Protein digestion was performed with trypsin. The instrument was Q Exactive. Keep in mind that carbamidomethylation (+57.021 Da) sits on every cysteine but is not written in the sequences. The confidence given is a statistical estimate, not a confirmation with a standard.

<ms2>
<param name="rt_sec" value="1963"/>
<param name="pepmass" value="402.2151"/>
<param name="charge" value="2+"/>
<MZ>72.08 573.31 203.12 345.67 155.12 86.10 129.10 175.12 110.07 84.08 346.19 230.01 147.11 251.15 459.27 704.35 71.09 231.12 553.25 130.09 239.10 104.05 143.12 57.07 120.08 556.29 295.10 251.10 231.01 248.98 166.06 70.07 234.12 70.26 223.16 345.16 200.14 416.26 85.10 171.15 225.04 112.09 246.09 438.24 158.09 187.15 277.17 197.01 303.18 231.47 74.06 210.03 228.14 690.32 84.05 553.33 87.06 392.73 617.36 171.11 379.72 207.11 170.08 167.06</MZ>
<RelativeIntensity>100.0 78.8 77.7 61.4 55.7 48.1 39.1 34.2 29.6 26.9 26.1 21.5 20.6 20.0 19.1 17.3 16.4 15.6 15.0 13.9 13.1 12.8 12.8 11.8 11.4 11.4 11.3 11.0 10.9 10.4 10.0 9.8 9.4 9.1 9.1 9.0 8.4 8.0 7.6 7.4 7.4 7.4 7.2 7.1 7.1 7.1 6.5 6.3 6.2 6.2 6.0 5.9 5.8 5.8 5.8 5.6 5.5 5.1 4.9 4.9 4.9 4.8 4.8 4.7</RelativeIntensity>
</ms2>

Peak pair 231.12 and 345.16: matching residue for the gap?
Subtraction gives 114.04, which matches the residue mass of asparagine (N) (114.04).

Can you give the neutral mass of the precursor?
Using (m/z − 1.00728) × 2, the mass is 802.416 Da.

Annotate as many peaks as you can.
y1 +R 175.12, y3 +GN 346.19, y4 +I 459.27, y5 +N 573.31, y6 +M 704.35, b2 +VM 231.12, b3 +N 345.16, y1-NH3 158.09, y5-NH3 556.29, a2 203.12, IG-CO internal 143.12, IG internal 171.11, NI-CO internal 200.14, NI internal 228.14, MN internal 246.09, imm V 72.08, imm L/I 86.10, imm N 87.06, imm M 104.05, imm R-NH3 112.09

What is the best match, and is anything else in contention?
{"VMNIGNR": "near certain, 99%"}

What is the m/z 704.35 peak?
m/z: 704.35 | Ion: y6 | Description: the last 6 residues (MNIGNR), charge 1+

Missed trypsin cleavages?
No missed cleavages.